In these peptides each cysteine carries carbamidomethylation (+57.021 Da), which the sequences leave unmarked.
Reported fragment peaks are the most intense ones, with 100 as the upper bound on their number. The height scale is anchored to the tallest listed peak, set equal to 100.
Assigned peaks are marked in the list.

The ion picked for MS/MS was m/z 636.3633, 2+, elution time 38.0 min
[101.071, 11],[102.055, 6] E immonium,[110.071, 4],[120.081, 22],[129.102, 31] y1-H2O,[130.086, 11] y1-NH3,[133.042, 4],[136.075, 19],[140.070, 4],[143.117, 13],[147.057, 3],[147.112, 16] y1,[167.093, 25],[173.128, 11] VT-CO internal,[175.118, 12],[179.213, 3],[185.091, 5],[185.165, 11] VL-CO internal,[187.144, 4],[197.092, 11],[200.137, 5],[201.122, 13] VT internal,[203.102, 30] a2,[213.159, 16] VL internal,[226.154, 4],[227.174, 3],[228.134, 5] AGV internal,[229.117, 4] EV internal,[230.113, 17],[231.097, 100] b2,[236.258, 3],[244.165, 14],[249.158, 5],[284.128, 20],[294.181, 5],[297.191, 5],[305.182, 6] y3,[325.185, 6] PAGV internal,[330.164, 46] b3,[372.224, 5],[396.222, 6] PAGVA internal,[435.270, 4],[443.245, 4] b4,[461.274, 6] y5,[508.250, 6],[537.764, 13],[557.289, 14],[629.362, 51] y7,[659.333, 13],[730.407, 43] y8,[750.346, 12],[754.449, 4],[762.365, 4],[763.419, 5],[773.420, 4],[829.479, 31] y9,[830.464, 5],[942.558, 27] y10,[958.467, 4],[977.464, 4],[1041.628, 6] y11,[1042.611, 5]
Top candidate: TEVLVTPAGVASK [confident]
Modifications: none
Chemical formula: C56H98N14O19
Theoretical neutral mass: 1270.7133 Da
Matched intensity: 60%
Bond coverage: 8 of 12
Source protein: Ladinin-1 (Lad1, P57016)
Protein positions: 440-452
Organism: Mus musculus
Residues whose order the peaks leave open: T1-E2, P7-A8, G9-V10, A11-S12

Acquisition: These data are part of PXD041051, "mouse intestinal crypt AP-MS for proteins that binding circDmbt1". The origin of the sample is Mus musculus. Conditions of this sample: material: intestinal crypt protein extract; treatment: control RNA probe pull-down; extract: biotin RNA probe pull-down eluate. The protein sample was treated with trypsin for digestion. Acquisition: HCD on Q Exactive.